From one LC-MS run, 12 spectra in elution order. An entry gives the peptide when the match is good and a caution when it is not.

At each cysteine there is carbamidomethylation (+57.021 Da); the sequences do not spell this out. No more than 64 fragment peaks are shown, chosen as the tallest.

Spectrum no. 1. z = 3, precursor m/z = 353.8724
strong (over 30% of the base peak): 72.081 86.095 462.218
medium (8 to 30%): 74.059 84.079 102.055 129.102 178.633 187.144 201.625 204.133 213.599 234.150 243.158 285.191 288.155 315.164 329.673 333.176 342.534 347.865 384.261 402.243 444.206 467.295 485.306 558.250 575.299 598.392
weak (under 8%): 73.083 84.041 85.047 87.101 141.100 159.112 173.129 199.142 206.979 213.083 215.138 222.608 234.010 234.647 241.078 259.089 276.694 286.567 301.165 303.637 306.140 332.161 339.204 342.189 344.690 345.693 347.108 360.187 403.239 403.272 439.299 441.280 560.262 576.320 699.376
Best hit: KGVVTLEEGK, 99%
Calculated monoisotopic mass: 1058.5972 Da; Backbone bonds with an ion: 7 of 9; Order not fixed by the main ion series: K1-V3
Explained peaks:
- 72.081: V immonium
- 73.083: V immonium+i
- 74.059: y(1)²⁺
- 86.095: L/I immonium
- 102.055: E immonium
- 129.102: y(1)-H2O
- 187.144: internal TL-CO
- 199.142: internal VV
- 204.133: y(2)
- 215.138: internal TL
- 222.608: y(4)-H2O²⁺
- 234.150: b(5)-H2O²⁺
- 234.647: b(5)-NH3²⁺
- 243.158: b(5)²⁺
- 285.191: b(3)
- 288.155: y(5)²⁺
- 315.164: y(3)-H2O
- 329.673: y(6)-H2O²⁺
- 333.176: y(3)
- 347.865: prec-H2O³⁺
- 384.261: b(4)
- 444.206: y(4)-H2O
- 462.218: y(4)
- 467.295: b(5)-H2O
- 485.306: b(5)
- 575.299: y(5)
- 598.392: b(6)

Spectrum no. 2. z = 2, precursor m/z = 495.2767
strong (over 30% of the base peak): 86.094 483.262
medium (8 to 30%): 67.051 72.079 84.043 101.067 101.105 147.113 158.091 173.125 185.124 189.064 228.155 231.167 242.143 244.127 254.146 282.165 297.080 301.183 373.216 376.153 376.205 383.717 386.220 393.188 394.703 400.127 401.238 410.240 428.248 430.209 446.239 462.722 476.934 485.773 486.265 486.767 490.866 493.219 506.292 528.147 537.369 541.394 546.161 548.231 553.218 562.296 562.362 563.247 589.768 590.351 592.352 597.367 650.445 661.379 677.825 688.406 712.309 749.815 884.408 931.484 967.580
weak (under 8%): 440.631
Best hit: GSAIVVMANK, 90%
Calculated monoisotopic mass: 988.5376 Da; Backbone bonds with an ion: 3 of 9; Order not fixed by the main ion series: G1-I4, V6-N9
Explained peaks:
- 72.079: V immonium
- 86.094: L/I immonium
- 147.113: y(1)
- 244.127: y(2)-NH3
- 410.240: b(5)-H2O
- 428.248: b(5)
- 486.265: prec-H2O²⁺
- 486.767: prec-NH3²⁺
- 562.296: y(5)
- 661.379: y(6)

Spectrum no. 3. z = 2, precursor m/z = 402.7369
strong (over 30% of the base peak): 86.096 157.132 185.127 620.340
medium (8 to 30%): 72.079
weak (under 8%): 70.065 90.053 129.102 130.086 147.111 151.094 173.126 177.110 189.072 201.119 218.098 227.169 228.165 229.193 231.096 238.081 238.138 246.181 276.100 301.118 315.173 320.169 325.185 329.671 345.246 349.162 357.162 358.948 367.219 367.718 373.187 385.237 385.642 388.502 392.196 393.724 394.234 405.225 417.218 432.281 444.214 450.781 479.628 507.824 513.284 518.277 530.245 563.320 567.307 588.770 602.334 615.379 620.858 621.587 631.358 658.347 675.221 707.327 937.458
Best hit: ALGMSVVK, 99%
Calculated monoisotopic mass: 803.4575 Da; Backbone bonds with an ion: 7 of 7; Order not fixed by the main ion series: none
Explained peaks:
- 72.079: V immonium
- 86.096: L/I immonium
- 129.102: y(1)-H2O
- 130.086: y(1)-NH3
- 147.111: y(1)
- 157.132: a(2)
- 185.127: b(2)
- 246.181: y(2)
- 276.100: internal GMS
- 345.246: y(3)
- 367.219: y(7)²⁺
- 373.187: b(4)
- 393.724: prec-H2O²⁺
- 432.281: y(4)
- 563.320: y(5)
- 602.334: y(6)-H2O
- 620.340: y(6)
- 658.347: b(7)

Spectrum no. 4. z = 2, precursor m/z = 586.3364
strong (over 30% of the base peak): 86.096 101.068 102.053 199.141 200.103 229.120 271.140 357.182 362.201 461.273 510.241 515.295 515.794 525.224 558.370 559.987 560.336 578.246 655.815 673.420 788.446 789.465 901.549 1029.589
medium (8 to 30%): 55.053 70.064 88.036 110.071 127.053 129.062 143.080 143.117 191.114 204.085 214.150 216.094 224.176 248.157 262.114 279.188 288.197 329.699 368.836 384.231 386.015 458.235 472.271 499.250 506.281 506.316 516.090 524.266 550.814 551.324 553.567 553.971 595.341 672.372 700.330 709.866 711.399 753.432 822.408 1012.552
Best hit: AAQLDIVVTNK, 99%
Calculated monoisotopic mass: 1170.6608 Da; Backbone bonds with an ion: 8 of 10; Order not fixed by the main ion series: T9-K11
Explained peaks:
- 86.096: L/I immonium
- 143.080: b(2)
- 271.140: b(3)
- 362.201: y(3)
- 461.273: y(4)
- 499.250: b(5)
- 515.295: y(9)²⁺
- 515.794: y(9)²⁺+i
- 550.814: y(10)²⁺
- 560.336: y(5)
- 673.420: y(6)
- 711.399: b(7)
- 788.446: y(7)
- 1012.552: y(9)-NH3
- 1029.589: y(9)

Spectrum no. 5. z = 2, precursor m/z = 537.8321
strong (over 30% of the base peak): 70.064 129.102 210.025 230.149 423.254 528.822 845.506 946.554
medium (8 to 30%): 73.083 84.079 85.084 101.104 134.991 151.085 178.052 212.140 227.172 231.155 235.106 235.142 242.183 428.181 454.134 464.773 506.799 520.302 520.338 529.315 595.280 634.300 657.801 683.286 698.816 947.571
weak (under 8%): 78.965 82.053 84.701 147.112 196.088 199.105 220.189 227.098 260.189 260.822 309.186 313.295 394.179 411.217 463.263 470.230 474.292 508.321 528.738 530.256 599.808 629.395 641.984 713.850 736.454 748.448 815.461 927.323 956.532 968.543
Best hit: KTPEVIFLK, 99%
Calculated monoisotopic mass: 1073.6485 Da; Backbone bonds with an ion: 6 of 8; Order not fixed by the main ion series: E4-V5, I6-F7
Explained peaks:
- 70.064: P immonium
- 84.079: K-NH3 immonium
- 129.102: y(1)-H2O
- 147.112: y(1)
- 212.140: b(2)-H2O
- 230.149: b(2)
- 242.183: y(2)-H2O
- 309.186: b(3)-H2O
- 423.254: y(7)²⁺
- 464.773: b(8)²⁺
- 520.338: y(4)
- 528.822: prec-H2O²⁺
- 529.315: prec-NH3²⁺
- 748.448: y(6)
- 815.461: b(7)
- 845.506: y(7)
- 946.554: y(8)

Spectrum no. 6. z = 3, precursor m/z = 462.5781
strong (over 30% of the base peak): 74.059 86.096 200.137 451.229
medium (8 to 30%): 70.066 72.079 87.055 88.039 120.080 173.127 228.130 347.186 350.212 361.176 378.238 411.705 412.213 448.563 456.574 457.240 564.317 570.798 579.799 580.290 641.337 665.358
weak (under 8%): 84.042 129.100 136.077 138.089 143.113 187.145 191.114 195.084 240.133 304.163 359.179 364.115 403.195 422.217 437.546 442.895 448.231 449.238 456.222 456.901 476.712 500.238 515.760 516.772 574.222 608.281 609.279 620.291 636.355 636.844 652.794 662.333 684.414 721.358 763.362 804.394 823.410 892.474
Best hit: NLEHNITIFER, 99%
Calculated monoisotopic mass: 1384.7099 Da; Backbone bonds with an ion: 7 of 10; Order not fixed by the main ion series: N1-L2, E3-H4, E10-R11
Explained peaks:
- 74.059: T immonium
- 86.096: L/I immonium
- 87.055: a(1)
- 120.080: F immonium
- 200.137: a(2)
- 228.130: b(2)
- 304.163: y(2)
- 403.195: b(7)-NH3²⁺
- 411.705: b(7)²⁺
- 451.229: y(3)
- 456.574: prec-H2O³⁺
- 456.901: prec-NH3³⁺
- 564.317: y(4)
- 570.798: y(9)-H2O²⁺
- 579.799: y(9)²⁺
- 608.281: b(5)
- 665.358: y(5)
- 721.358: b(6)
- 804.394: b(7)-H2O
- 892.474: y(7)

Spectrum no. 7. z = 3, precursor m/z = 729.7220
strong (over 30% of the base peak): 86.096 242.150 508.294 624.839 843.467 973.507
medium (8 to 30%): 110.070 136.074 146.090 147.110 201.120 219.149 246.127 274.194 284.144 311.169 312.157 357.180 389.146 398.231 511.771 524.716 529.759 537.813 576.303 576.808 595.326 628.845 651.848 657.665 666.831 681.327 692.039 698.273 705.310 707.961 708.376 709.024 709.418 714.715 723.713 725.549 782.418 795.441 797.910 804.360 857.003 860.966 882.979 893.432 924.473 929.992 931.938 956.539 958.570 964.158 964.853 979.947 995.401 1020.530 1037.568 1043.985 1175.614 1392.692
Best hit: IQSLAGQHSDILESLSPHVR, 90%
Calculated monoisotopic mass: 2186.1444 Da; Backbone bonds with an ion: 7 of 19; Order not fixed by the main ion series: I1-Q2, L4-I11, S14-L15, P17-R20
Explained peaks:
- 86.096: L/I immonium
- 110.070: H immonium
- 201.120: internal SL
- 242.150: b(2)
- 311.169: b(3)-H2O
- 312.157: b(3)-NH3
- 398.231: y(7)²⁺
- 508.294: y(4)
- 595.326: y(5)
- 624.839: y(11)-NH3²⁺
- 723.713: prec-H2O³⁺
- 795.441: y(7)
- 924.473: y(8)
- 929.992: y(17)²⁺
- 973.507: y(18)²⁺
- 1020.530: y(9)-NH3
- 1037.568: y(9)
- 1392.692: b(13)

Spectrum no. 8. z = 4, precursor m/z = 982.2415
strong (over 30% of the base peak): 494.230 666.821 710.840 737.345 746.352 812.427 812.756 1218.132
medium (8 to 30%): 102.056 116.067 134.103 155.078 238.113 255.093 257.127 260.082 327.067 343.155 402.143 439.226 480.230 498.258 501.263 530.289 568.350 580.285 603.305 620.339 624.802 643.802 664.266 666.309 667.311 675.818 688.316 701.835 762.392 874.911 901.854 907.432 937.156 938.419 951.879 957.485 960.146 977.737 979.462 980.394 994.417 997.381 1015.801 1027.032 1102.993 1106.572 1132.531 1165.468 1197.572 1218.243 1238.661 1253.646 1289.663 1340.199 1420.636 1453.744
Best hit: [Acetyl]-TEEAHKPAAAAETAAPSAEEVTVVADVPLAPEKPETEK, 60%
Explained peaks:
- 102.056: E immonium
- 255.093: b(2)-H2O
- 402.143: b(3)
- 480.230: b(9)-H2O²⁺
- 603.305: y(5)
- 624.802: b(12)²⁺
- 666.309: b(13)-H2O²⁺
- 701.835: b(14)-H2O²⁺
- 710.840: b(14)²⁺
- 737.345: b(15)-H2O²⁺
- 746.352: b(15)²⁺
- 762.392: y(14)²⁺
- 812.427: y(23)³⁺
- 812.756: y(23)³⁺+i
- 957.485: y(8)
- 960.146: y(28)³⁺
- 977.737: prec-H2O⁴⁺
- 1218.132: y(23)²⁺
- 1238.661: y(11)
- 1253.646: y(24)²⁺

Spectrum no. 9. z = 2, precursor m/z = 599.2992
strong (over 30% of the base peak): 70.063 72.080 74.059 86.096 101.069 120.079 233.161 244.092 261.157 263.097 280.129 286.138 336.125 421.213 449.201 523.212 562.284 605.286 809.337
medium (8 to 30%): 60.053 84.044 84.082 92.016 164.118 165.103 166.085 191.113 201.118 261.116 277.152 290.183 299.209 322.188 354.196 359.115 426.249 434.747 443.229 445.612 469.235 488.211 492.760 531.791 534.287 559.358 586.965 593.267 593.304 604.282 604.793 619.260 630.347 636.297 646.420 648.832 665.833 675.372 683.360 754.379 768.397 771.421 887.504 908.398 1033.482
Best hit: LGDYLIDQNF, 90%
Calculated monoisotopic mass: 1196.5714 Da; Backbone bonds with an ion: 6 of 9; Order not fixed by the main ion series: L1-D3, D7-Q8
Explained peaks:
- 84.044: Q-NH3 immonium
- 86.096: L/I immonium
- 101.069: Q immonium
- 120.079: F immonium
- 166.085: y(1)
- 280.129: y(2)
- 286.138: b(3)
- 449.201: b(4)
- 523.212: y(4)
- 534.287: a(5)
- 562.284: b(5)
- 636.297: y(5)
- 675.372: b(6)

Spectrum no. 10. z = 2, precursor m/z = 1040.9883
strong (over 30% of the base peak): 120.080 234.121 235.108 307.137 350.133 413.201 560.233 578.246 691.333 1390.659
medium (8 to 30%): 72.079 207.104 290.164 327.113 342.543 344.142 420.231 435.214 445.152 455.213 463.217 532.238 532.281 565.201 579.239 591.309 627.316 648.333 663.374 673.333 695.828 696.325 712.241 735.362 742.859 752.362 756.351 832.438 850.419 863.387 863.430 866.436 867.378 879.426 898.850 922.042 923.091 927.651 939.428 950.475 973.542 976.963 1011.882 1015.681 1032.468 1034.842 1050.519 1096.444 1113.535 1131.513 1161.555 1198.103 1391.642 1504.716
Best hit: SFDLDLPEDVSQSDLICK, 99%
Calculated monoisotopic mass: 2079.9671 Da; Backbone bonds with an ion: 11 of 17; Order not fixed by the main ion series: S1-F2, P7-D9, D14-L15, I16-K18
Explained peaks:
- 72.079: V immonium
- 120.080: F immonium
- 235.108: b(2)
- 350.133: b(3)
- 420.231: y(3)
- 455.213: internal DLPE
- 463.217: b(4)
- 560.233: b(5)-H2O
- 578.246: b(5)
- 648.333: y(5)
- 673.333: b(6)-H2O
- 691.333: b(6)
- 695.828: y(12)²⁺
- 696.325: y(12)²⁺+i
- 735.362: y(6)
- 752.362: y(13)²⁺
- 863.430: y(7)
- 866.436: y(15)²⁺
- 950.475: y(8)
- 1032.468: b(9)
- 1131.513: b(10)
- 1390.659: y(12)

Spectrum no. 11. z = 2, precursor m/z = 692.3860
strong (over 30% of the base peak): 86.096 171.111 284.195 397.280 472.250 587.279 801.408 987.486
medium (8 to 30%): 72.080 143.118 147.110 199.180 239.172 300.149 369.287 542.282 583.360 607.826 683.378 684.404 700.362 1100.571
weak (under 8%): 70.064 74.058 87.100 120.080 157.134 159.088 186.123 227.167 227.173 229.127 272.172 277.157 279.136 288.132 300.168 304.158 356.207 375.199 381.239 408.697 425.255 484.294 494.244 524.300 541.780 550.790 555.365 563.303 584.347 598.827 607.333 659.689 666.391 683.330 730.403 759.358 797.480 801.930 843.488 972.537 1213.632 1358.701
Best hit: AVLLWTLDPAER, 99%
Calculated monoisotopic mass: 1382.7558 Da; Backbone bonds with an ion: 9 of 11; Order not fixed by the main ion series: A1-V2, E11-R12
Explained peaks:
- 70.064: P immonium
- 72.080: V immonium
- 86.096: L/I immonium
- 87.100: L/I immonium+i
- 143.118: a(2)
- 171.111: b(2)
- 199.180: internal LL-CO
- 227.173: internal LL
- 272.172: internal LW-CO
- 284.195: b(3)
- 288.132: internal WT
- 300.168: internal LW
- 304.158: y(2)
- 369.287: a(4)
- 375.199: y(3)
- 397.280: b(4)
- 472.250: y(4)
- 494.244: y(8)²⁺
- 541.780: y(9)-H2O²⁺
- 542.282: y(9)-NH3²⁺
- 550.790: y(9)²⁺
- 555.365: a(5)
- 583.360: b(5)
- 587.279: y(5)
- 598.827: y(10)-NH3²⁺
- 607.333: y(10)²⁺
- 666.391: b(6)-H2O
- 683.330: y(6)-NH3
- 683.378: prec-H2O²⁺
- 684.404: b(6)
- 700.362: y(6)
- 797.480: b(7)
- 801.408: y(7)
- 987.486: y(8)
- 1100.571: y(9)

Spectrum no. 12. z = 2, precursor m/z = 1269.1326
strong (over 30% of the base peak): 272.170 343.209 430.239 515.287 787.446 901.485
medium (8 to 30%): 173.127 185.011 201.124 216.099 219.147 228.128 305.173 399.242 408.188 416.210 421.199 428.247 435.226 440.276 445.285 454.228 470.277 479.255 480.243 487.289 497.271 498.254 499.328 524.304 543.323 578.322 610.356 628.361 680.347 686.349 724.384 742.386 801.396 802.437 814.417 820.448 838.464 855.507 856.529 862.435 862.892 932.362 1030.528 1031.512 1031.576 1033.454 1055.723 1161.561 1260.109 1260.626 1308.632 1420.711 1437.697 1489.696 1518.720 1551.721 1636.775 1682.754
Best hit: SLSQVLNLMDQFMENPFLSAPR, 99%
Calculated monoisotopic mass: 2536.2454 Da; Backbone bonds with an ion: 15 of 21; Order not fixed by the main ion series: S1-L2, S3-Q4, N7-L8, D10-Q11, P16-F17, P21-R22
Explained peaks:
- 173.127: a(2)
- 201.124: b(2)
- 216.099: internal SQ
- 272.170: y(2)
- 343.209: y(3)
- 416.210: b(4)
- 428.247: internal LSQV
- 430.239: y(4)
- 487.289: a(5)
- 497.271: b(5)-H2O
- 498.254: b(5)-NH3
- 515.287: b(5)
- 543.323: y(5)
- 610.356: b(6)-H2O
- 628.361: b(6)
- 787.446: y(7)
- 838.464: b(8)-NH3
- 855.507: b(8)
- 901.485: y(8)
- 1030.528: y(9)
- 1161.561: y(10)
- 1260.109: prec-H2O²⁺
- 1260.626: prec-NH3²⁺
- 1308.632: y(11)
- 1489.696: b(13)-H2O
- 1551.721: y(13)
- 1636.775: b(14)
- 1682.754: y(14)

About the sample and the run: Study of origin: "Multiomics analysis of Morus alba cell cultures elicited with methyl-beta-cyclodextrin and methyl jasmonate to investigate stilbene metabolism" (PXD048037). Species: Morus alba. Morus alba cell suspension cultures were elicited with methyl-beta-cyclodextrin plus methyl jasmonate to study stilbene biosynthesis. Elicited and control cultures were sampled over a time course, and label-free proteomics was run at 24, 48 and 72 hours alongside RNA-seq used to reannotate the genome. Conditions of this sample: material: suspension culture cells; extract: total protein, phenol extraction, tryptic digest. Proteins were subjected to digestion with trypsin. For these measurements the instrument was 6550 iFunnel Q-TOF LC/MS and fragmentation was done by CID.